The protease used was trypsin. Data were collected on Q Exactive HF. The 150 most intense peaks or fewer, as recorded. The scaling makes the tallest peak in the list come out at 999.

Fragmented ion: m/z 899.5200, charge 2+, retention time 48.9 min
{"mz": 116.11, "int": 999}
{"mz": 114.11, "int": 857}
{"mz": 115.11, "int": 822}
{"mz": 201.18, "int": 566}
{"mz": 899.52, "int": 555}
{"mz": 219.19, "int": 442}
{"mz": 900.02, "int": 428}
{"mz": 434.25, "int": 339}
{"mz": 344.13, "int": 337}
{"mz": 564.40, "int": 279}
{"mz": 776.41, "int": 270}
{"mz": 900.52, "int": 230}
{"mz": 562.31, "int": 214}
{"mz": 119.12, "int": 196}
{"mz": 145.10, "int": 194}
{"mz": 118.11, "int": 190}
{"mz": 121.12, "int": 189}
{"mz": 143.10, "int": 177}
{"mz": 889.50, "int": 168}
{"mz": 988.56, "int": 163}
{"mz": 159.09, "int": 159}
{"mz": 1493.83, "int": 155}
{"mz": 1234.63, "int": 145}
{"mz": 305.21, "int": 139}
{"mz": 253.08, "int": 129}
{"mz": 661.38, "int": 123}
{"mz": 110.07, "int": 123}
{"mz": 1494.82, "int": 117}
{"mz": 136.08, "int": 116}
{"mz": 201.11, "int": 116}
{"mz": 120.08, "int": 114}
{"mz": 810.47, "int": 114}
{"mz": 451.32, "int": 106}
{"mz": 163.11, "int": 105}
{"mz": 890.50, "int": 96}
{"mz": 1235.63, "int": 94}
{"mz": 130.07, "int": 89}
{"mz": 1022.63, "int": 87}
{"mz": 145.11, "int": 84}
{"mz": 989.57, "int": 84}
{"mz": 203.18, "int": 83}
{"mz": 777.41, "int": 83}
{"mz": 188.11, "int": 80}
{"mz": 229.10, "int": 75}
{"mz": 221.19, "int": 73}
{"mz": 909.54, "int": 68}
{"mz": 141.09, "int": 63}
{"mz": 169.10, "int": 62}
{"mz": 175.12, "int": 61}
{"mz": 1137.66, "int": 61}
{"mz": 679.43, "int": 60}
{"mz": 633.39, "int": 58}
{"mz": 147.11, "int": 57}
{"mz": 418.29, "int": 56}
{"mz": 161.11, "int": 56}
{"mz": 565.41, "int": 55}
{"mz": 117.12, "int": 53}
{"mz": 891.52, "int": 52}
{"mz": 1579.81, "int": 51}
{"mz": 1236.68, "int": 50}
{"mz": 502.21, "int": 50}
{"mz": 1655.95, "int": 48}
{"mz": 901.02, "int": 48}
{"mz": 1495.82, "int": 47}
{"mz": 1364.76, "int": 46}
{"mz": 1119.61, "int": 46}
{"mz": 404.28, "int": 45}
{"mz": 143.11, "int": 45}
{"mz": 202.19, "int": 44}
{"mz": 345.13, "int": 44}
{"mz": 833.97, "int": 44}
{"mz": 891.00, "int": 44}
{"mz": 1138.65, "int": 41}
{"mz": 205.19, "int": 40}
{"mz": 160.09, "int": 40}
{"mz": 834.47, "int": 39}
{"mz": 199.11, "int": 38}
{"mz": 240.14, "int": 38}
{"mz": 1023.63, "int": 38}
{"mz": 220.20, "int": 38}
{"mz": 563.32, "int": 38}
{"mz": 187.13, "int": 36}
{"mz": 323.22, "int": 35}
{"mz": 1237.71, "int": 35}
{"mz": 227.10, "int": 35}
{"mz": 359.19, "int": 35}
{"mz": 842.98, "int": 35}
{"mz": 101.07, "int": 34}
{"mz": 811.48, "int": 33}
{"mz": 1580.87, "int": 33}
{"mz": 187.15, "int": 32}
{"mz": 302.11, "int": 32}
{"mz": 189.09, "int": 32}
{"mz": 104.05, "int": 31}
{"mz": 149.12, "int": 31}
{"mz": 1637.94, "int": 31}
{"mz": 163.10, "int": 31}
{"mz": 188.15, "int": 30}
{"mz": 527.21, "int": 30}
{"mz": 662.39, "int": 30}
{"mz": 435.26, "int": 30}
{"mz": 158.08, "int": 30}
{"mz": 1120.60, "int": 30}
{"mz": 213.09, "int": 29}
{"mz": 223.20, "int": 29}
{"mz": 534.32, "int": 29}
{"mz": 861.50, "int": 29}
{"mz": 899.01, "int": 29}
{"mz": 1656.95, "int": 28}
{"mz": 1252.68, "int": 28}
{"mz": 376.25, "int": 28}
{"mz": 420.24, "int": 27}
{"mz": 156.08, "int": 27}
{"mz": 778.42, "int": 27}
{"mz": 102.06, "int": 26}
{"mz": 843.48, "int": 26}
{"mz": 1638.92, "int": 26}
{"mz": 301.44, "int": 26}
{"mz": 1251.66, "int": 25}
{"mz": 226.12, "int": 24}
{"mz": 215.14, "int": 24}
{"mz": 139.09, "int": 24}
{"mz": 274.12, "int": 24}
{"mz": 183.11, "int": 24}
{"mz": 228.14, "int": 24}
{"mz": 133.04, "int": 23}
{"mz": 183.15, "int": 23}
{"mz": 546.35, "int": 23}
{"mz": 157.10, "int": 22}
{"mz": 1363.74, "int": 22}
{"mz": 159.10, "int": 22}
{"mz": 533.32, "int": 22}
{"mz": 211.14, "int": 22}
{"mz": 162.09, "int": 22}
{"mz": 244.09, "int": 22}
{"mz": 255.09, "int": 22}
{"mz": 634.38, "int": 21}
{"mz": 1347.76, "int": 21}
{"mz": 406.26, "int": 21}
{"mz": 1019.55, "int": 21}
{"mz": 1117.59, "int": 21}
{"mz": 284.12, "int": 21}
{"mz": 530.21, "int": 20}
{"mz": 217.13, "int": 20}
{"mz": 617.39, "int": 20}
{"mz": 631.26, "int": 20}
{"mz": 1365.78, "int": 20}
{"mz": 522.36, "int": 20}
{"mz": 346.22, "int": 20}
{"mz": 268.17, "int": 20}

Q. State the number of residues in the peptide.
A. The peptide has 10 residues.

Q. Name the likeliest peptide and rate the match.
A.
  [iTRAQ8plex]-EQVDLVMDK[iTRAQ8plex]L (confident, 99%)

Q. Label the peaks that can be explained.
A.
564.40 y2 +K[iTRAQ8plex]L
679.43 y3 +D
810.47 y4 +M
909.54 y5 +V
1022.63 y6 +L
1137.66 y7 +D
434.25 b1 +[iTRAQ8plex]-E
562.31 b2 +Q
661.38 b3 +V
776.41 b4 +D
889.50 b5 +L
988.56 b6 +V
1119.61 b7 +M
1234.63 b8 +D
833.97 b9 2+ +K[iTRAQ8plex]
891.52 y5-H2O
1347.76 y9-NH3
406.26 a1
534.32 a2
633.39 a3
861.50 a5
899.52 parent 2+
101.07 Q immonium
102.06 E immonium
104.05 M immonium
114.11 reporter ion
115.11 reporter ion
116.11 reporter ion
117.12 reporter ion
118.11 reporter ion
119.12 reporter ion
121.12 reporter ion
435.26 b1 iso1
563.32 b2 iso1
662.39 b3 iso1
777.41 b4 iso1
778.42 b4 iso2
811.48 y4 iso1
834.47 b9 2+ iso1
890.50 b5 iso1
900.02 parent 2+ iso1
900.52 parent 2+ iso2
901.02 parent 2+ iso3
989.57 b6 iso1
1023.63 y6 iso1
1235.63 b8 iso1

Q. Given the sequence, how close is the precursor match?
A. The theoretical m/z is 899.5156, which gives an error of +4.8 ppm.

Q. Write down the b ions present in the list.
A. b1, b2, b3, b4, b5, b6, b7, b8 and b9.

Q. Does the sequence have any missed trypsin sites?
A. Count: 1. Location: after K9.